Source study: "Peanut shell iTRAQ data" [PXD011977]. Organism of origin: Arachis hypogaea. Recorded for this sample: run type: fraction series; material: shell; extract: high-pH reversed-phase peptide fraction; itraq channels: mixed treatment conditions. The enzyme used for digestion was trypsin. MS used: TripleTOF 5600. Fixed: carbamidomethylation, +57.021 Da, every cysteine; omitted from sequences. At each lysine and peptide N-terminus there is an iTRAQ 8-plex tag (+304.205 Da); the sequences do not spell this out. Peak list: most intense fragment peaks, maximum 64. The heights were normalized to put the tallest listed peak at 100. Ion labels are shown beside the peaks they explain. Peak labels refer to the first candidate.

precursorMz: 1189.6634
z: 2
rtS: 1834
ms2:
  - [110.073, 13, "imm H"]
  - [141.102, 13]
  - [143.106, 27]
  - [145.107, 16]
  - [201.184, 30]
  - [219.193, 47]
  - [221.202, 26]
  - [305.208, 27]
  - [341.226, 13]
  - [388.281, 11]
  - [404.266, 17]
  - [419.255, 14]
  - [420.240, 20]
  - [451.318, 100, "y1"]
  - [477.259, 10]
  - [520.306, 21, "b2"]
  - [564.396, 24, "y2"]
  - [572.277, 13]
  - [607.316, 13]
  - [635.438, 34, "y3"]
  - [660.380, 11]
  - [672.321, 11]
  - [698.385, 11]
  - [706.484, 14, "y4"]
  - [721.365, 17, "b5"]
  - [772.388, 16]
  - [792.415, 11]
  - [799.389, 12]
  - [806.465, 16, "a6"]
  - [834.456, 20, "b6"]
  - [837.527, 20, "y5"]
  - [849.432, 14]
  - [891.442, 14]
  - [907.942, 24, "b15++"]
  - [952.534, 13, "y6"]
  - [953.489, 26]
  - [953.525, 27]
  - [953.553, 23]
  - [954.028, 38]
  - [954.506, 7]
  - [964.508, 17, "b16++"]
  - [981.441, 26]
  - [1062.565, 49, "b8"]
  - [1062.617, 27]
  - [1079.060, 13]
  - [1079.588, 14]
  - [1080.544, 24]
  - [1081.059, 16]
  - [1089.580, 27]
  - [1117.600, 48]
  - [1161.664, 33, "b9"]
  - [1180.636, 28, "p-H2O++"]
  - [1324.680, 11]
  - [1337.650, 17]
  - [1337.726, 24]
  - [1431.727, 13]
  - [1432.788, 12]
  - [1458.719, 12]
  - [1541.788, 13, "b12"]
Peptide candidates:
#1 SQSGGLLDVQHDMAALK: near certain
PTMs: only the fixed ones
Share of listed intensity explained: 36%
Bond coverage: 11 of 16
From protein: threonine synthase (Ahy_B08g094345, A0A444Y8N8)
Observed mass: 2377.312 Da
Residues the ladder does not order: S1-Q2, S3-G5, L7-D8, Q10-H11